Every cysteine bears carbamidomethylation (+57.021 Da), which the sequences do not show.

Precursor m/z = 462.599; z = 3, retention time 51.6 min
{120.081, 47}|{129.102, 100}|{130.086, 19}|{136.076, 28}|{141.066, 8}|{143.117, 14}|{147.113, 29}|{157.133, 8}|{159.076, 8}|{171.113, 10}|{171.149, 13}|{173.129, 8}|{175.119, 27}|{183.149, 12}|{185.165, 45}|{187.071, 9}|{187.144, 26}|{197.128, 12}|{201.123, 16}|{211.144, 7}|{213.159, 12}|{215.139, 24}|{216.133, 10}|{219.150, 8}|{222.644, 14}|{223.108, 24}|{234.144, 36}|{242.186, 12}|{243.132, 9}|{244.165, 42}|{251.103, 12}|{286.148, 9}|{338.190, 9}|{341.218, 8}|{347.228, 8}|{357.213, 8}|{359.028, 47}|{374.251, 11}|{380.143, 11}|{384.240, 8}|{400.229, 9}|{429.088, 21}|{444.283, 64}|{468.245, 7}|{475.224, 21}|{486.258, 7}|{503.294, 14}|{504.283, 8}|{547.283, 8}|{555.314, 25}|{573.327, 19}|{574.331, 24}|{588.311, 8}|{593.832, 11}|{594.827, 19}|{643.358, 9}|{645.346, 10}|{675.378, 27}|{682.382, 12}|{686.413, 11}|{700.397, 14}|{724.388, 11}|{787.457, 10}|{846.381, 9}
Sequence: IKDLETLEPLSK
Confidence: 0.90
PTMs: none
Calculated mass: 1384.7813 Da
Matched intensity: 34%
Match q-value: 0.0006
Organism: Stylophora pistillata
Order not shown by the fragments: I1-K2, L4-E5
Interpreted peaks:
147.113: y1
234.144: y2
347.228: y3
444.283: y4
222.644: y4^2+
573.327: y5
686.413: y6
787.457: y7
242.186: b2
357.213: b3
129.102: y1-H2O
130.086: y1-NH3
216.133: y2-H2O
555.314: y5-H2O
682.382: b6-H2O
486.258: int. KDLE

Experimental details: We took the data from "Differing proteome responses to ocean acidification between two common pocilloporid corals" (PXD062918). Sampled organism(s): Stylophora pistillata. Conditions of this sample: material: whole body tissue; treatment: seawater pCO2 ~940 ppm; time: 62 days; medium: seawater at 28 C; method: Q Exactive HF, label-free. Protease used: trypsin. The data were collected using HCD fragmentation.